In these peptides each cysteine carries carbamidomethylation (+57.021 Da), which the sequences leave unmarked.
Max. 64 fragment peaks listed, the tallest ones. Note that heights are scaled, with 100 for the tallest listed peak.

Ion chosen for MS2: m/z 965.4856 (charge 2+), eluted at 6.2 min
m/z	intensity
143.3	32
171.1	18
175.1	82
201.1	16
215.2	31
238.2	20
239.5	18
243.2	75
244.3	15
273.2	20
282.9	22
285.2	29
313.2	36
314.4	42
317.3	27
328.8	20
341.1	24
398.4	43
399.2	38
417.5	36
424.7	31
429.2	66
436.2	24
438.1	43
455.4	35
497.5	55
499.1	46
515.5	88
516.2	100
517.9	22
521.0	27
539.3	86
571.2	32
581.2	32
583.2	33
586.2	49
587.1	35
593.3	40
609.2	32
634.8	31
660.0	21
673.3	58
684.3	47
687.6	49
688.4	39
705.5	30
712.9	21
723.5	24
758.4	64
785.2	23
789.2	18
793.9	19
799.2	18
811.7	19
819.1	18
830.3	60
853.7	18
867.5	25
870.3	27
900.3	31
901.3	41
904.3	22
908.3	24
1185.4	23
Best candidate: VAGGGSSGATPTSAAATAPSGVR [very high, 99%]
Elemental formula: C78H132N26O31 | Monoisotopic mass: 1928.9552 Da | Mass error: +0.8 ppm | Cleavages seen: 8 of 22 | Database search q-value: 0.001
Peak identities:
m/z 171.1: b2+
m/z 175.1: y1+
m/z 285.2: b4+
m/z 313.2: y3-H2O+
m/z 429.2: b6+
m/z 516.2: b7+
m/z 586.2: y6+
m/z 593.3: y13++
m/z 758.4: y8+

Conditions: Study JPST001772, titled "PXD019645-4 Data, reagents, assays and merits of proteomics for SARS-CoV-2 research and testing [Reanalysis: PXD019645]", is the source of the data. Protein cleavage by trypsin. For these measurements the instrument was Orbitrap Fusion Lumos. Fragment m/z values are accurate only to about 0.5.